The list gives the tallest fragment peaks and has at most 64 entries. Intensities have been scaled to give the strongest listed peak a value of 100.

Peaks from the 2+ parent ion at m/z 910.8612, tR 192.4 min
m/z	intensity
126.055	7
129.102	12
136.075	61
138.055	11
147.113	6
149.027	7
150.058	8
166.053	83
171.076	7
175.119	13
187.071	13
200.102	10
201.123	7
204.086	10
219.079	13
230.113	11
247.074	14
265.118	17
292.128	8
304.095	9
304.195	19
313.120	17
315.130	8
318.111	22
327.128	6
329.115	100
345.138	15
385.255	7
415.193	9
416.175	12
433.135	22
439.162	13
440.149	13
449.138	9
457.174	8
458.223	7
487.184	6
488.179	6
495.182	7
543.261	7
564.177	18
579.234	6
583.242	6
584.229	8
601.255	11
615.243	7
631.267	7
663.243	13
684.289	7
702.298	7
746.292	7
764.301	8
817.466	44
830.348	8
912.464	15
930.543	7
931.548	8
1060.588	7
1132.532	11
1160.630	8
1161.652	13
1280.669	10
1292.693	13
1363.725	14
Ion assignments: 166.053 y1; 329.115 y2; 457.174 y3; 247.074 b2; 304.095 b3; 433.135 b4; 564.177 b5; 663.243 b6; 265.118 y2-CH4SO; 439.162 y3-H2O; 440.149 y3-NH3; 219.079 a2; 187.071 int(GE); 200.102 int(AQ); 201.123 int(VT); 230.113 int(TQ); 292.128 int(QY); 315.130 int(DAQ); 318.111 int(MGE); 327.128 int(QTD-H2O); 345.138 int(QTD); 415.193 int(TQGQ); 416.175 int(QTDA); 136.075 imm Y
Candidate: DMGEMVTQGQTDAQYM[Oxidation] (prob. 99%)
Calculated mass: 1819.7063 Da | Precursor error: +0.9 ppm | Bond coverage: 8 of 15 | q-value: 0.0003 | Precursor neutral mass: 1819.708 Da | Specificity: one end was not made by the enzyme | Stretches of unproven order: D1-M2, T7-A13

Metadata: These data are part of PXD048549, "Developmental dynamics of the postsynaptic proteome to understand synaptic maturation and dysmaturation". The study's record names Callithrix jacchus and Mus musculus. Conditions of this sample: health: normal; time: adult; extract: postsynaptic density fraction. Digest: trypsin. Which instrument and fragmentation? Q Exactive HF-X and HCD.